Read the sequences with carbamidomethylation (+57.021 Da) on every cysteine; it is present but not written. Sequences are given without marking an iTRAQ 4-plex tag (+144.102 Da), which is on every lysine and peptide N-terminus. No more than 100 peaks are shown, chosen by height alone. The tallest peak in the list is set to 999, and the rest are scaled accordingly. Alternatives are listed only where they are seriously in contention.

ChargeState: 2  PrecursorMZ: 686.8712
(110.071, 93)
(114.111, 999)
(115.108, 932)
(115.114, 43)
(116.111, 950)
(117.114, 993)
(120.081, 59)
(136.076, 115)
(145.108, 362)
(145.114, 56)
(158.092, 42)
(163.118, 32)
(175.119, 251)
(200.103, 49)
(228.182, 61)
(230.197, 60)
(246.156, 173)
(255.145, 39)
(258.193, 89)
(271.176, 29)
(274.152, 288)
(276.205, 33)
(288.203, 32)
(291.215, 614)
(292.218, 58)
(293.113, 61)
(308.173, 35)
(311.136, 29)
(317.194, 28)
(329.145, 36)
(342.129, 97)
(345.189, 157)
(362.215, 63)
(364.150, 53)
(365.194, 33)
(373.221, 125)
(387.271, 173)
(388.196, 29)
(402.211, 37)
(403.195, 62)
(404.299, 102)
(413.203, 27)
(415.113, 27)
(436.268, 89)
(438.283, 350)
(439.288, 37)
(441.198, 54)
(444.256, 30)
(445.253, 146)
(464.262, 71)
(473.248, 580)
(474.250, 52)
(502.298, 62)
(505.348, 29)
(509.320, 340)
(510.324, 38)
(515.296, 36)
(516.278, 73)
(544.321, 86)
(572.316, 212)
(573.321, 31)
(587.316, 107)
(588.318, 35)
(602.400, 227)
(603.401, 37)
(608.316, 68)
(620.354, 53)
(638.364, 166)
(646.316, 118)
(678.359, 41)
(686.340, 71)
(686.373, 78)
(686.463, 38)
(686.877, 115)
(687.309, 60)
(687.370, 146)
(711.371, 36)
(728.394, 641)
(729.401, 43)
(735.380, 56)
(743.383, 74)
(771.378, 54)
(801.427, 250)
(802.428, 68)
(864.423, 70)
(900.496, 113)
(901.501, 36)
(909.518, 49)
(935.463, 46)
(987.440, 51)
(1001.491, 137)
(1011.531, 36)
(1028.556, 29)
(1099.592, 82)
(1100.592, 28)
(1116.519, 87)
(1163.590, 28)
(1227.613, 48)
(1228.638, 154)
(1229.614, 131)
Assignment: EAQVYEAFK
Assignment confidence: 0.99
Mods: only the fixed ones
Precursor error: +0.0 ppm
Organism: Mus musculus
Observed mass: 1371.728 Da
Stretches of unproven order: none
Assignments: 114.111 reporter; 115.108 reporter; 115.114 reporter; 116.111 reporter; 117.114 reporter; 120.081 immonium F; 136.076 immonium Y; 145.108 intact tag; 200.103 int AQ; 246.156 a1; 274.152 b1; 291.215 y1; 292.218 y1 M+1; 293.113 int YE; 317.194 a2; 345.189 b2; 364.150 int YEA; 438.283 y2; 439.288 y2 M+1; 445.253 a3; 473.248 b3; 474.250 b3 M+1; 509.320 y3; 510.324 y3 M+1; 544.321 a4; 572.316 b4; 573.321 b4 M+1; 620.354 y4-H2O; 638.364 y4; 678.359 precursor-NH3^2; 735.380 b5; 801.427 y5; 802.428 y5 M+1; 864.423 b6; 900.496 y6; 901.501 y6 M+1; 935.463 b7; 1011.531 y7-NH3; 1028.556 y7; 1099.592 y8; 1100.592 y8 M+1

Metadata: Organism(s): Mus musculus. Experimental condition: material: sperm; itraq mix: Cmtm4 knockout and wild type. Digest: trypsin. The mass spectrometer was Q Exactive.